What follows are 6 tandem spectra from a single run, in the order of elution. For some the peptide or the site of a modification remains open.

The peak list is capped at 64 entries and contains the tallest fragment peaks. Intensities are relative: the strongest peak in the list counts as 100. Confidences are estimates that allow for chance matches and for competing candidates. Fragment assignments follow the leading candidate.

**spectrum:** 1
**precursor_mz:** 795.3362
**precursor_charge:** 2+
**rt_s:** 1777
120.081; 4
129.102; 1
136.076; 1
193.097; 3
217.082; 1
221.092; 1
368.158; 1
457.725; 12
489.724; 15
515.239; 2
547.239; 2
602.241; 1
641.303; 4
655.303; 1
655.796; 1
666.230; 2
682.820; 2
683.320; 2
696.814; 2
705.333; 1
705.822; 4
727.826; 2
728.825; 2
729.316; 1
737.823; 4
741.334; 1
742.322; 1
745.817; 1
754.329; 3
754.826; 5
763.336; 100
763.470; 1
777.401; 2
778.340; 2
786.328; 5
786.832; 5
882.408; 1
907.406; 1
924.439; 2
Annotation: 666.23 -> y6+ | 489.72 -> y8++ +RR | 547.24 -> y9++ +D | 221.09 -> b2+ +GY | 368.16 -> b3+ +F | 924.44 -> b7+ | 655.30 -> b11++ | 728.83 -> b12++ +M[Oxidation] | 217.08 -> y2-CH4SO+ | 602.24 -> y6-CH4SO+ | 457.73 -> y8-CH4SO++ | 515.24 -> y9-CH4SO++ | 907.41 -> b7-NH3+ | 193.10 -> a2+ | 763.34 -> precursor-CH4SO++ | 786.33 -> precursor-H2O++ | 786.83 -> precursor-NH3++ | 120.08 -> imm. F | 136.08 -> imm. Y
Proposed sequence: GYFEDRRPSSNM[Oxidation]D
Match confidence: very strong, 98%
Modifications: oxidation on M12
Molecular formula: C65H96N20O25S
Intensity explained: 80%
Stretches of unproven order: G1-Y2, P8-N11

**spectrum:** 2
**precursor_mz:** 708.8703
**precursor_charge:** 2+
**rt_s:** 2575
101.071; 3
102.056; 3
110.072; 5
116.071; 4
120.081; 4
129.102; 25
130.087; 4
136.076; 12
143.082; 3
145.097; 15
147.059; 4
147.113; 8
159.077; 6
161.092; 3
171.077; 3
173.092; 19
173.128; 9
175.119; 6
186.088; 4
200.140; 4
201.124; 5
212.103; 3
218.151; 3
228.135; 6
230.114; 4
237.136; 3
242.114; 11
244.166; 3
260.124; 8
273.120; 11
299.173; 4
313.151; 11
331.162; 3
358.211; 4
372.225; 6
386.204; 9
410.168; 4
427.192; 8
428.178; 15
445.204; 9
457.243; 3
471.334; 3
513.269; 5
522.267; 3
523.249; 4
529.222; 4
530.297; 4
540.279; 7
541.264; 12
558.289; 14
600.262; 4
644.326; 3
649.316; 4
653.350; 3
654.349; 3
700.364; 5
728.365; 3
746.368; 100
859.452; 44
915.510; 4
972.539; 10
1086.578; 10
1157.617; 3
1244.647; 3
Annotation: 147.11 -> y1+ +K | 218.15 -> y2+ +A | 649.32 -> y7+ | 746.37 -> y8+ +P | 859.45 -> y9+ +I | 972.54 -> y10+ +I | 1086.58 -> y11+ +N | 1157.62 -> y12+ +A | 1244.65 -> y13+ +S | 173.09 -> b2+ +TA | 260.12 -> b3+ +S | 331.16 -> b4+ +A | 445.20 -> b5+ +N | 558.29 -> b6+ +I | 129.10 -> y1-H2O+ | 130.09 -> y1-NH3+ | 200.14 -> y2-H2O+ | 201.12 -> y2-NH3+ | 728.37 -> y8-H2O+ | 242.11 -> b3-H2O+ | 313.15 -> b4-H2O+ | 427.19 -> b5-H2O+ | 428.18 -> b5-NH3+ | 540.28 -> b6-H2O+ | 541.26 -> b6-NH3+ | 654.35 -> b7-NH3+ | 145.10 -> a2+ | 530.30 -> a6+ | 700.36 -> precursor-NH3++ | 143.08 -> internal AA | 159.08 -> internal AS | 186.09 -> internal AN | 212.10 -> internal ASA-H2O | 228.14 -> internal NI | 230.11 -> internal ASA | 273.12 -> internal SAN | 299.17 -> internal ANI | 386.20 -> internal SANI | 529.22 -> internal PSS[Formyl]TGA
Proposed sequence: TASANIIPSS[Formyl]TGAAK
Match confidence: very weak, 35%
Could also be: TASANIIPS[Formyl]STGAAK - very weak, 35%; TASANIIPSST[Formyl]GAAK - very weak, 15%

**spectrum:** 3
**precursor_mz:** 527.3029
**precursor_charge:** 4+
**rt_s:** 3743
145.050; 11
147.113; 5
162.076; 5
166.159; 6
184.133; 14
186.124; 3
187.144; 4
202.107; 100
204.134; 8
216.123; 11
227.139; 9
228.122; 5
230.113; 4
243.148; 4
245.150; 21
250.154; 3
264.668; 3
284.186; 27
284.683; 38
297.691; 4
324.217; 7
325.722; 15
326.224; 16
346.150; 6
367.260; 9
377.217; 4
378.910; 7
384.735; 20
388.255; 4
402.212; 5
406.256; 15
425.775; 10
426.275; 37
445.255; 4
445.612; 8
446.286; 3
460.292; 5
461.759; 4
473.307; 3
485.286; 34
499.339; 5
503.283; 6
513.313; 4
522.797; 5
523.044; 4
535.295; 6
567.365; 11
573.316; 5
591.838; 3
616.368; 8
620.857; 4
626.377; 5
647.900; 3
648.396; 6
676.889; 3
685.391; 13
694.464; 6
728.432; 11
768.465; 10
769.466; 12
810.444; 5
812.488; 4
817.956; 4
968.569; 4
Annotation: 147.11 -> y1+ +K | 204.13 -> y2+ +G | 388.26 -> y4+ +AL | 503.28 -> y5+ +D | 616.37 -> y6+ +L | 377.22 -> y7++ +H | 810.44 -> y8+ +G | 620.86 -> y12++ | 817.96 -> y16++ | 186.12 -> b2+ +KG | 728.43 -> b8+ | 461.76 -> b10++ +HG | 535.30 -> b11++ +F | 591.84 -> b12++ +L | 676.89 -> b14++ +LG | 573.32 -> b17+++ +HLD | 522.80 -> precursor-NH3++++ | 523.04 -> precursor-NH3++++ isotope
Proposed sequence: KGATLGLSHGFLLGHLDALGK isolated at M+1
Match confidence: strong, 90%
Modifications: none
Molecular formula: C96H157N27O26
Intensity explained: 14%
Stretches of unproven order: K1-G2, A3-L5, G6-S8, A18-L19

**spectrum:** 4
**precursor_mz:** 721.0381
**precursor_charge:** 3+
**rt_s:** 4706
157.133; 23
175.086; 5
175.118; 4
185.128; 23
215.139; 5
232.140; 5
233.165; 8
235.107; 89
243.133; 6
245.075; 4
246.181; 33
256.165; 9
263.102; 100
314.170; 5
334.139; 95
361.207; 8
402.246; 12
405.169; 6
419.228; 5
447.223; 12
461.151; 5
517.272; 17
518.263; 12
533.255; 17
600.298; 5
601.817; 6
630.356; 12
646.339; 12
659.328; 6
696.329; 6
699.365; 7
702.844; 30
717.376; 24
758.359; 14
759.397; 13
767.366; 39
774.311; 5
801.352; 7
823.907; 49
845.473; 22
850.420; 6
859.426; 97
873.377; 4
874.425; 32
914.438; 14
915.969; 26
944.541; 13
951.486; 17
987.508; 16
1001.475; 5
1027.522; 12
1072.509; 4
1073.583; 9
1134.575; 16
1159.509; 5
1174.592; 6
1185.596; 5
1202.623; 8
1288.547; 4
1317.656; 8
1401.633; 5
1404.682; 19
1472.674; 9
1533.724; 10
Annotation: 175.12 -> y1+ +R | 232.14 -> y2+ +G | 402.25 -> y4+ +AV | 517.27 -> y5+ +D | 630.36 -> y6+ +I | 759.40 -> y7+ +E | 874.43 -> y8+ +D | 987.51 -> y9+ +I | 1134.58 -> y10+ +F | 801.35 -> b7+ | 914.44 -> b8+ +I | 1027.52 -> b9+ +I | 1174.59 -> b10+ +F
Proposed sequence: AKENSPC[Propionamide]IIFIDEIDAVGR
Match confidence: moderate, 70%

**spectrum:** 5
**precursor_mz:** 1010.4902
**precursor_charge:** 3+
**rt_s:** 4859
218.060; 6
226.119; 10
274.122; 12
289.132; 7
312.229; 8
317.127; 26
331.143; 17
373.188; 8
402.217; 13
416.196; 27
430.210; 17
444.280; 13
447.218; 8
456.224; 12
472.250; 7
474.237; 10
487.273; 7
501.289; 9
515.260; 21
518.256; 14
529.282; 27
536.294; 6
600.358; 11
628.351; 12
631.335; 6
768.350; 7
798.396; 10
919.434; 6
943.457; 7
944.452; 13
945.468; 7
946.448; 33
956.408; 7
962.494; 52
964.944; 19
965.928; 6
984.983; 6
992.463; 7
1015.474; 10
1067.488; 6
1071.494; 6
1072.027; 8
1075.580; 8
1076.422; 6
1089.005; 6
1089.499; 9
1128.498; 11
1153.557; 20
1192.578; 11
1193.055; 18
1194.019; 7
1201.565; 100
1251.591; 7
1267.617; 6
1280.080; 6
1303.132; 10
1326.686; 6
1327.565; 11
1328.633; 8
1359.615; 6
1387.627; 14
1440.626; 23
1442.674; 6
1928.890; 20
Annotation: no ion series assigned
Proposed sequence: no confident match

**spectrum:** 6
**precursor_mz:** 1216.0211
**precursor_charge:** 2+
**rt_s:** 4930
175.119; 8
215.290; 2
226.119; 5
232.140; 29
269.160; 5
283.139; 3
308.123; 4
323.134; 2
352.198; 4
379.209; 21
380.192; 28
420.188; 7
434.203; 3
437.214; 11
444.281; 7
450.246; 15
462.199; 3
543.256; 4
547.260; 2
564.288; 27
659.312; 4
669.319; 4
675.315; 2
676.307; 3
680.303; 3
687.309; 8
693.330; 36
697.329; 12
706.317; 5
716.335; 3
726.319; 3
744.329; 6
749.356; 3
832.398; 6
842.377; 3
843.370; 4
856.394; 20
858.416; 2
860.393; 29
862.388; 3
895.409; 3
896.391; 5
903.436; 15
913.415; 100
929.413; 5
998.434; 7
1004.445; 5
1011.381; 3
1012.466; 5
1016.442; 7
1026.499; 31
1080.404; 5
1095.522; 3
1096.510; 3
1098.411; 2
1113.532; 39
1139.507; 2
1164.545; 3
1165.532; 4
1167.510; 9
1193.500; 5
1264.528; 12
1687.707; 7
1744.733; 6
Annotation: 175.12 -> y1+ +R | 232.14 -> y2+ +G | 379.21 -> y3+ +F | 450.25 -> y4+ +A | 564.29 -> y5+ +N | 693.33 -> y6+ +E | 856.39 -> y7+ +Y | 913.42 -> y8+ +G | 1026.50 -> y9+ +I | 1113.53 -> y10+ +S | 1264.53 -> y11+ +C[Trioxidation] | 1687.71 -> y14+ +PYY | 1744.73 -> y15+ +G | 308.12 -> b3+ +SGY | 462.20 -> b5+ +PG | 687.31 -> b7+ +PQ | 744.33 -> b8+ +G | 1004.45 -> b10+ +PY | 1167.51 -> b11+ +Y | 547.26 -> y5-NH3+ | 675.32 -> y6-H2O+ | 676.31 -> y6-NH3+ | 895.41 -> y8-H2O+ | 896.39 -> y8-NH3+ | 1095.52 -> y10-H2O+ | 1096.51 -> y10-NH3+ | 726.32 -> b8-H2O+ | 434.20 -> a5+ | 659.31 -> a7+ | 716.34 -> a8+ | 226.12 -> internal PQ | 283.14 -> internal GPQ | 380.19 -> internal PGPQ | 437.21 -> internal PGPQG | 543.26 -> internal PQGPY | 706.32 -> internal PQGPYY
Proposed sequence: SGYPGPQGPYYC[Trioxidation]SIGYENAFGR
Match confidence: strong, 90%
Modifications: trioxidation on C12
Molecular formula: C108H147N27O36S
Intensity explained: 75%
Stretches of unproven order: S1-Y3, P4-G5, P6-Q7, P9-Y10

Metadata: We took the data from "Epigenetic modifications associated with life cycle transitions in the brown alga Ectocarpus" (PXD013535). The sample was taken from Ectocarpus siliculosus. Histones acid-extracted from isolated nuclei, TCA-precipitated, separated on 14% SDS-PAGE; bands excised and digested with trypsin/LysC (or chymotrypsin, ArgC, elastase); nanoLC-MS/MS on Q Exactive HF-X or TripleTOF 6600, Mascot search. Sample details: strain: Ec32; material: histones from isolated nuclei; extract: acid-extracted histones, SDS-PAGE gel band, protease digest. Protein cleavage by trypsin. Spectra were acquired by HCD fragmentation; the instrument was Q Exactive HF-X.